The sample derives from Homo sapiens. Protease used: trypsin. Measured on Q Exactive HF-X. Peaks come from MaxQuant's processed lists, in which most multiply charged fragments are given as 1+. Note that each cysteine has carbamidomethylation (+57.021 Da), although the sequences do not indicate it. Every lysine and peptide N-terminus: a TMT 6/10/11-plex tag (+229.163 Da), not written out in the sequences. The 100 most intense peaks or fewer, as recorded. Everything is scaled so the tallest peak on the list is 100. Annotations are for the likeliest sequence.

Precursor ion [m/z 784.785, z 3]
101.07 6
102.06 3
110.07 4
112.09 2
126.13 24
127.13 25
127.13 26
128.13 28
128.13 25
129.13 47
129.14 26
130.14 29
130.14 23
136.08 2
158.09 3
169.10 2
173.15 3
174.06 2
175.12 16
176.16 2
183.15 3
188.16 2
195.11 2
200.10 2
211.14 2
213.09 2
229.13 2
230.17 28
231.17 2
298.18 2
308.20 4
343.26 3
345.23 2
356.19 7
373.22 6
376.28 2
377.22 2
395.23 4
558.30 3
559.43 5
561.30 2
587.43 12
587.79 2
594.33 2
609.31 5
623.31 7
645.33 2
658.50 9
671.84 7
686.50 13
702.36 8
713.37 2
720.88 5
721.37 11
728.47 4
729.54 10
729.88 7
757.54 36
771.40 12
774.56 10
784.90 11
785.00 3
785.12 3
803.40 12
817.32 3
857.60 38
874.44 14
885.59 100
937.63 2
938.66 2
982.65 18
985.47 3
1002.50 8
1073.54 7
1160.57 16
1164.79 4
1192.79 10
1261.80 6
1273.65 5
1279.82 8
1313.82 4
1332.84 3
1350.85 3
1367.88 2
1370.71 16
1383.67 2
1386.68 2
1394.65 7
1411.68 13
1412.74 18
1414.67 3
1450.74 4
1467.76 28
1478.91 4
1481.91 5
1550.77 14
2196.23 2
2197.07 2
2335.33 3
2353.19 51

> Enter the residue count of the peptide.
19 residues long.

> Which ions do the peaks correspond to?
y(1) (175.12), y(3) (373.22), y(5) (558.30), y(6) (645.33), y(7) (702.36), y(8) (803.40), y(9) (874.44), y(10) (1002.50), y(11) (1073.54), y(12) (1160.57), y(13) (1273.65), y(14) (1370.71), y(15) (1467.76), b(1) (587.43), b(2) (686.50), b(3) (757.54), b(4) (885.59), b(5) (982.65), b(7) (1192.79), b(8) (1279.82), b(9) (1350.85), b(10) (1478.91), y(1)-NH3 (158.09), y(3)-NH3 (356.19), y(10)-NH3 (985.47), y(15)-NH3 (1450.74), b(8)-H2O (1261.80), b(9)-H2O (1332.84), a(1) (559.43), a(2) (658.50), a(3) (729.54), a(4) (857.60), a(7) (1164.79), int. PL-CO (183.15), int. PP (195.11), int. AQ (200.10), int. PL (211.14), int. PLS (298.18), int. PPL (308.20), int. PPLS (395.23), int. PPLSAQ (594.33), imm(Q) (101.07), imm(R-NH3) (112.09), cleaved tag (230.17), reporter ion (126.13), reporter ion (127.13), reporter ion (127.13), reporter ion (128.13), reporter ion (128.13), reporter ion (129.13), reporter ion (129.14), reporter ion (130.14), reporter ion (130.14), cleaved tag+i (231.17)

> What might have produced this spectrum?
KVAQPPLSAQATGSGQPTR
Estimated probability: 0.99